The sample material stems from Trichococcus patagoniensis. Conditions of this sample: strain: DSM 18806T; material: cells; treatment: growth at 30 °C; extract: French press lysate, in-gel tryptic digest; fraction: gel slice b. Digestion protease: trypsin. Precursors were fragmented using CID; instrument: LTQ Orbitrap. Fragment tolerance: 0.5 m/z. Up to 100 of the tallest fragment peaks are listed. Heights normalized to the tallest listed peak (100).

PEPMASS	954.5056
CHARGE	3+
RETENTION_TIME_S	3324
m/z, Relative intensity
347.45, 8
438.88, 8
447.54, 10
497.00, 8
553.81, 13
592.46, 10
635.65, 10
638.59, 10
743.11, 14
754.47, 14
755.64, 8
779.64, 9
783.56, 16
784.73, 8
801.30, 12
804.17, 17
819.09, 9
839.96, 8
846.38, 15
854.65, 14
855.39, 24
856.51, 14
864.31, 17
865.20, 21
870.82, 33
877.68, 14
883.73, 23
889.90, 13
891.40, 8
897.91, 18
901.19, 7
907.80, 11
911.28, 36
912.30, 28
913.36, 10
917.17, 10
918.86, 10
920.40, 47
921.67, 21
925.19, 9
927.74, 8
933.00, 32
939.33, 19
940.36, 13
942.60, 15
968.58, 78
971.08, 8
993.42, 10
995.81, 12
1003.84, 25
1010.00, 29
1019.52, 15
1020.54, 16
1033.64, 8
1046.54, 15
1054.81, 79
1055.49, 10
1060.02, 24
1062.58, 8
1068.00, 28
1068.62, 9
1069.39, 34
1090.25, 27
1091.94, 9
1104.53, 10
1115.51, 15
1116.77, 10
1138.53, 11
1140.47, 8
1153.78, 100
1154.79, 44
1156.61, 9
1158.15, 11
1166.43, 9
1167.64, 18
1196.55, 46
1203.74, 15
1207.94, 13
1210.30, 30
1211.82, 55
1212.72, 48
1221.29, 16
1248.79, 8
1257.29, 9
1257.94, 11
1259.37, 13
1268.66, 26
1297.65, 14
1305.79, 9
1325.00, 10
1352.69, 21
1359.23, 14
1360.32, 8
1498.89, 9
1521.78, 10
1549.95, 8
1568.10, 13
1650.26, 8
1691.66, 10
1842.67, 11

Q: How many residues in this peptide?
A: Its length is 25 residues.

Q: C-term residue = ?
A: That is lysine (K).

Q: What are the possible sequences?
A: VLILDEATANIDTETELLIQESM[Oxidation]RK, 99%

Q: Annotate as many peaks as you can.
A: 754.47 b7 | 755.64 b7 13C | 855.39 b8 or y14 2+ | 865.20 b16 2+ | 911.28 y15 2+ | 921.67 b17 2+ or y24 3+ | 968.58 y16 2+ | 1003.84 y17 2+ | 1020.54 y8 | 1054.81 y18 2+ | 1090.25 y19 2+ | 1153.78 b11 | 1211.82 y21 2+ | 1268.66 b12 or y22 2+ | 1498.89 b14

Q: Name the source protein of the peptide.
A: ATP-binding cassette subfamily B protein (C8U37_10918, A0A2T5IK98), residues 509 to 533.

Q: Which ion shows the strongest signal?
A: At m/z 1153.78 the ion is b11, which denotes the first 11 residues (VLILDEATANI), charge 1+.

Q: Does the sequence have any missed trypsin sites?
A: missed=1; after R24.